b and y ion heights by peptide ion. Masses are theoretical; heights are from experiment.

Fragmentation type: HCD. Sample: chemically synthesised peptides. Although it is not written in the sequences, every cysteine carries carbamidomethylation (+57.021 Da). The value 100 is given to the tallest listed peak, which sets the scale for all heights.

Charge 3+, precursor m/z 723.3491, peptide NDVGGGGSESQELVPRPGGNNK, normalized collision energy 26
147.1128 (I=1) <y1>
230.0771 (I=32) <b2>
261.1557 (I=1) <y2>
329.1456 (I=26) <b3>
386.1670 (I=3) <b4>
420.2278 (I=4) <y8 2+>
443.1885 (I=1) <b5>
469.7620 (I=2) <y9 2+>
500.2100 (I=1) <b6>
526.3040 (I=1) <y10 2+>
586.2944 (I=2) <y6>
590.8253 (I=1) <y11 2+>
654.8546 (I=1) <y12 2+>
698.3706 (I=5) <y13 2+>
762.8919 (I=5) <y14 2+>
806.4079 (I=5) <y15 2+>
834.9186 (I=8) <y16 2+>
839.4482 (I=15) <y8>
863.4294 (I=11) <y17 2+>
891.9401 (I=22) <y18 2+>
897.4243 (I=1) <b19 2+>
920.4508 (I=100) <y19 2+>
938.5167 (I=4) <y9>
969.9850 (I=16) <y20 2+>
1027.4985 (I=1) <y21 2+>
1051.6007 (I=2) <y10>
1117.4392 (I=1) <b12>
1180.6433 (I=1) <y11>
1308.7019 (I=1) <y12>
1395.7339 (I=1) <y13>

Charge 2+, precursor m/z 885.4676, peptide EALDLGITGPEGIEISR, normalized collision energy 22
175.1190 (I=3) <y1>
201.0870 (I=8) <b2>
262.1510 (I=10) <y2>
314.1711 (I=4) <b3>
375.2350 (I=5) <y3>
429.1980 (I=21) <b4>
504.2776 (I=16) <y4>
542.2820 (I=24) <b5>
599.3035 (I=23) <b6>
671.3723 (I=10) <y13 2+>
674.3832 (I=3) <y6>
712.3876 (I=35) <b7>
728.8857 (I=4) <y14 2+>
785.4278 (I=12) <y15 2+>
813.4352 (I=31) <b8>
870.4567 (I=15) <b9>
900.4785 (I=31) <y8>
957.5000 (I=74) <y9>
1058.5476 (I=100) <y10>
1171.6317 (I=18) <y11>
1228.6532 (I=57) <y12>
1341.7373 (I=9) <y13>
1456.7642 (I=7) <y14>

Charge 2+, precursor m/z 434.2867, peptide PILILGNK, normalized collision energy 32
147.1128 (I=11) <y1>
211.1441 (I=60) <b2>
261.1557 (I=13) <y2>
318.1772 (I=39) <y3>
324.2282 (I=28) <b3>
431.2613 (I=56) <y4>
437.3122 (I=8) <b4>
544.3453 (I=35) <y5>
657.4294 (I=100) <y6>
770.5134 (I=30) <y7>

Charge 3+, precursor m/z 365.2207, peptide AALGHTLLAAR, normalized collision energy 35
143.0815 (I=29) <b2>
175.1190 (I=51) <y1>
246.1561 (I=8) <y2>
317.1932 (I=31) <y3>
391.2376 (I=23) <y7 2+>
419.7483 (I=19) <y8 2+>
430.2773 (I=42) <y4>
476.2903 (I=11) <y9 2+>
511.8089 (I=3) <y10 2+>
543.3613 (I=56) <y5>
644.4090 (I=100) <y6>
781.4679 (I=6) <y7>
838.4894 (I=18) <y8>

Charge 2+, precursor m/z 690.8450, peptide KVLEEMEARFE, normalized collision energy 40
148.0604 (I=6) <y1>
228.1707 (I=13) <b2>
295.1288 (I=15) <y2>
341.2547 (I=7) <b3>
451.2299 (I=10) <y3>
522.2671 (I=60) <y4>
651.3097 (I=18) <y5>
782.3502 (I=45) <y6>
911.3928 (I=51) <y7>
1040.4353 (I=51) <y8>
1153.5194 (I=100) <y9>
1252.5878 (I=29) <y10>

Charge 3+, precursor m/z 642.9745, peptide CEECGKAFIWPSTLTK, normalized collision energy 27
147.1128 (I=32) <y1>
248.1605 (I=6) <y2>
290.0805 (I=10) <b2>
323.6921 (I=19) <y6 2+>
416.7318 (I=16) <y7 2+>
418.1573 (I=3) <b7 2+>
419.1231 (I=8) <b3>
491.6915 (I=9) <b8 2+>
548.2335 (I=5) <b9 2+>
549.3243 (I=7) <y5>
582.3266 (I=3) <y10 2+>
641.2732 (I=10) <b10 2+>
646.3741 (I=100) <y11 2+>
646.3770 (I=100) <y6>
674.8848 (I=4) <y12 2+>
754.9001 (I=10) <y13 2+>
764.2702 (I=3) <b6>
819.4214 (I=29) <y14 2+>
832.4564 (I=38) <y7>
835.3073 (I=9) <b7>
883.9427 (I=3) <y15 2+>
945.5404 (I=11) <y8>
982.3757 (I=18) <b8>
1092.6088 (I=4) <y9>
1095.4598 (I=24) <b9>
1163.6459 (I=4) <y10>

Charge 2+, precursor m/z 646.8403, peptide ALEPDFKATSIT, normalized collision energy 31
120.0655 (I=28) <y1>
185.1284 (I=100) <b2>
233.1496 (I=8) <y2>
314.1711 (I=17) <b3>
490.2584 (I=23) <y9 2+>
620.3614 (I=8) <y6>
673.3192 (I=4) <b6>
767.4298 (I=12) <y7>
801.4141 (I=1) <b7>
872.4512 (I=2) <b8>
882.4567 (I=6) <y8>
973.4989 (I=3) <b9>
979.5095 (I=55) <y9>
1060.5310 (I=10) <b10>
1108.5521 (I=4) <y10>